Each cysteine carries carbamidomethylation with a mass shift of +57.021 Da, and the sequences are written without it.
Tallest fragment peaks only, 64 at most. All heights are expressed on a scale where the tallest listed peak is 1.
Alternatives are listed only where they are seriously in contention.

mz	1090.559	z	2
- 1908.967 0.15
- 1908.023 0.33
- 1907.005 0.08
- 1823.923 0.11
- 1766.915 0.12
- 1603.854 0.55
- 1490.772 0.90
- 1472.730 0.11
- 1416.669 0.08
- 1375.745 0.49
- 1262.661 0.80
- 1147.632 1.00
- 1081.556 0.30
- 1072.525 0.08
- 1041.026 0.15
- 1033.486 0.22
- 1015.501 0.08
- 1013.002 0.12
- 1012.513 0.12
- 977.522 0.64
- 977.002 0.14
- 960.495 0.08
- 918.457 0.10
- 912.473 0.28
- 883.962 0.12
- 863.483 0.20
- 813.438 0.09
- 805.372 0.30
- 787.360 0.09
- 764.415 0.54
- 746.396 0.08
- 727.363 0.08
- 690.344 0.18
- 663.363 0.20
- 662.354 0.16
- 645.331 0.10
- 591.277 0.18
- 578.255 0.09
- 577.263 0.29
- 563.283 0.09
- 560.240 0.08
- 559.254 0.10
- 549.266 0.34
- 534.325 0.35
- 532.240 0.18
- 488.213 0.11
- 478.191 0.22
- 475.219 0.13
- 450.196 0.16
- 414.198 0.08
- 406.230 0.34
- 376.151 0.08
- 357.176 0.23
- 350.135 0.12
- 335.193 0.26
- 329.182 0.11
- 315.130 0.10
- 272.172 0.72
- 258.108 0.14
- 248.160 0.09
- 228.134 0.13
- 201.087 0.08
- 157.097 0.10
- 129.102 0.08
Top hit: VGAEGYLDLDGINVTEKASTK (prob. 0.99)
Molecular formula: C94H154N24O35 | Theoretical neutral mass: 2179.1008 Da | Intensity explained: 76% | Bonds covered: 18 of 20 | Observed mass: 2179.103 Da
Marked peaks: a2 at 129.102, b2 at 157.097, int(AE) at 201.087, b3 at 228.134, y2 at 248.160, int(GAE) at 258.108, int(GAEG) at 315.130, a4 at 329.182, y3 at 335.193, int(EGY) at 350.135, b4 at 357.176, y4 at 406.230, b5 at 414.198, y5 at 534.325, a6 at 549.266, b6-18 at 559.254, b6 at 577.263, a7 at 662.354, y6 at 663.363, b7 at 690.344, y7 at 764.415, b8-18 at 787.360, b8 at 805.372, y8 at 863.483, y16^2+ at 883.962, y17^2+ at 912.473, b9 at 918.457, y9-17 at 960.495, y18^2+ at 977.002, y9 at 977.522, y19^2+ at 1012.513, b10 at 1033.486, y20^2+ at 1041.026, p-18^2+ at 1081.556, y11 at 1147.632, y12 at 1262.661, y13 at 1375.745, y14 at 1490.772, y15 at 1603.854, y16 at 1766.915, y17 at 1823.923

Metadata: The sample: run type: standard. The method of fragmentation was HCD. The sample consists of synthetic peptides.